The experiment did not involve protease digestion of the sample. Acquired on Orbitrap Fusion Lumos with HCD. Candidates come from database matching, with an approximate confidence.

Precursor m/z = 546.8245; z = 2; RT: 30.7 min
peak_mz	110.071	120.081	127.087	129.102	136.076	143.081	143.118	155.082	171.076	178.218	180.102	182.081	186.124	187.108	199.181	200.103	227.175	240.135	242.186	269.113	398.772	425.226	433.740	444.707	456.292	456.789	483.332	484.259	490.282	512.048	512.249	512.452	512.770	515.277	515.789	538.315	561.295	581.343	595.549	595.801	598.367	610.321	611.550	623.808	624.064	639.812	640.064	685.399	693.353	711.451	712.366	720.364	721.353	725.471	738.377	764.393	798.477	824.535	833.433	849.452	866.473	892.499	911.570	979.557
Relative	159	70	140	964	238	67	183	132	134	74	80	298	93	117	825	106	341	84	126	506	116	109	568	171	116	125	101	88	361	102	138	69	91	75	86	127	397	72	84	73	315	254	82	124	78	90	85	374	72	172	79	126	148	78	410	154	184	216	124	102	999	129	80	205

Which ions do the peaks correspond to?
- y1 +Y, 182.081
- y2 +S, 269.113
- y5 +KNV, 610.321
- y6 +Q, 738.377
- y7 +K, 866.473
- y7^2, 433.740
- y8 +L, 979.557
- y8^2, 490.282
- b2 +IL, 227.175
- b4 +KQ, 483.332
- b6 +KN, 725.471
- b7 +V, 824.535
- b8 +S, 911.570
- b8^2, 456.292
- y6-H2O, 720.364
- y6-NH3, 721.353
- y7-NH3, 849.452
- y7-NH3^2, 425.226
- a2, 199.181
- p-NH3^2, 538.315
- internal VS, 187.108
- internal LK, 242.186
- immonium Y, 136.076
- b8^2 M+1, 456.789

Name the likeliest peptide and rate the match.
ILKQKNVSY, probability 99%

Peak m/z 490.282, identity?
That peak, m/z 490.282, is y8^2: the last 8 residues (LKQKNVSY), charge 2+.

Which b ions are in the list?
b2, b4, b6, b7 and b8.

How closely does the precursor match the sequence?
The calculated value is m/z 546.8242, and the resulting error is +0.5 ppm.